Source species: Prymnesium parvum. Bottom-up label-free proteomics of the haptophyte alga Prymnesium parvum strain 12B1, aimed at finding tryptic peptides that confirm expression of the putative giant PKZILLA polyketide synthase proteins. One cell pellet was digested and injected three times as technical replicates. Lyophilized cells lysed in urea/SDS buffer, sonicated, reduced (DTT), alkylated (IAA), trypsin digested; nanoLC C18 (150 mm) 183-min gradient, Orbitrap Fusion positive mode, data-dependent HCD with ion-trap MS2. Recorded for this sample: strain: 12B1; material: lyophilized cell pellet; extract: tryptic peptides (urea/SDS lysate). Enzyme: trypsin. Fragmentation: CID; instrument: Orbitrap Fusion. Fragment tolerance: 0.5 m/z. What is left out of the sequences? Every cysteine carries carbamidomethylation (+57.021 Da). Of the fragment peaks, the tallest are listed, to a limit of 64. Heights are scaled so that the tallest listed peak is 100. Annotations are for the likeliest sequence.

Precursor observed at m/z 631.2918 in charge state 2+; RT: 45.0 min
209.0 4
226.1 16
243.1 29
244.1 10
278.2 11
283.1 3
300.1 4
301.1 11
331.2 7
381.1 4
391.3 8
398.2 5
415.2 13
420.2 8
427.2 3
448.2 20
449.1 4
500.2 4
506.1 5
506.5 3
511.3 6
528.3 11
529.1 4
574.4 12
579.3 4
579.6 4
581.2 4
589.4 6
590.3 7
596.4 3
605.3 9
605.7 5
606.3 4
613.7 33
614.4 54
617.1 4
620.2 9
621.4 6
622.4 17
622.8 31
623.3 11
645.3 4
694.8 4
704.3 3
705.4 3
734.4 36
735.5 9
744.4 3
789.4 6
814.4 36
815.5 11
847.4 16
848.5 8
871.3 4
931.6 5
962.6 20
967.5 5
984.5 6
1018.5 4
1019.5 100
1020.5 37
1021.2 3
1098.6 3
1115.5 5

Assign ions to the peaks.
278.2 y2, 391.3 y3, 620.2 y5, 734.4 y6, 847.4 y7, 962.6 y8, 1019.5 y9, 574.4 y10(2+), 243.1 b2, 300.1 b3, 415.2 b4, 528.3 b5, 871.3 b8, 984.5 b9, 1115.5 b10, 226.1 b2-17, 283.1 b3-17, 398.2 b4-17, 511.3 b5-17, 967.5 b9-17, 1098.6 b10-17, 622.4 precursor-18(2+), 529.1 b5 iso1, 735.5 y6 iso1, 848.5 y7 iso1, 1020.5 y9 iso1

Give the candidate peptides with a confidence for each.
NQGDINNDIMK
Chance of being right: 0.99